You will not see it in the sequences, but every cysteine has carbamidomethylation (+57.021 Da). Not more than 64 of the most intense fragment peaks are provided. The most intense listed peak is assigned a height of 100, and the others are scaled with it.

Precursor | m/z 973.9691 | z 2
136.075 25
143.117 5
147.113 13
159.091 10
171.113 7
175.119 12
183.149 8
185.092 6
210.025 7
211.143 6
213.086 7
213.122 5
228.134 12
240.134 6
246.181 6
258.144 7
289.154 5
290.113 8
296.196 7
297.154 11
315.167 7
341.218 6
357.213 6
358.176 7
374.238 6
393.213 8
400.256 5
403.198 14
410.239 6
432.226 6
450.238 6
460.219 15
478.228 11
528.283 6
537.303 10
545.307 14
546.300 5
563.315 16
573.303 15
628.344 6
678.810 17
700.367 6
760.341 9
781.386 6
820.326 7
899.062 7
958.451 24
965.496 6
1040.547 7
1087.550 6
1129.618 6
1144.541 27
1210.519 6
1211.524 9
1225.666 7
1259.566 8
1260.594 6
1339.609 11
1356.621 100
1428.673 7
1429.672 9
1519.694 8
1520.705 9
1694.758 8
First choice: LGLGSYPDWGSNYYQVK
Certainty: confident, 98%
Modifications: none
Molecular formula: C91H127N21O27
Calculated monoisotopic mass: 1945.9210 Da
Precursor mass error: +1.3 ppm
Intensity explained: 52%
Bond coverage: 11 of 16
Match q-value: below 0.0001
Protein match: FAD synthase (FLAD1, Q8NFF5)
Observed mass: 1945.924 Da
Residues the ladder does not order: L1-G2, L3-G4, W9-N12
Fragment ions: 1356.621 = y11; 1144.541 = y9; 136.075 = imm. Y; 678.810 = y11(2+); 573.303 = b6-H2O; 147.113 = y1; 228.134 = int QV; 537.303 = y4; 159.091 = imm. W; 760.341 = y12(2+); 1520.705 = y12 isotope; 1259.566 = y10; 1519.694 = y12; 171.113 = b2; 213.086 = int PD; 315.167 = int GLGS; 258.144 = int LGS; 700.367 = y5; 410.239 = b5-H2O; 240.134 = int LGS-H2O; 341.218 = b4; 246.181 = y2; 357.213 = y3-NH3; 185.092 = int PD-CO; 374.238 = y3; 143.117 = a2

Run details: The study's record names Homo sapiens and Mus musculus. Peptides were produced with trypsin as the protease. Source instrument: Q Exactive.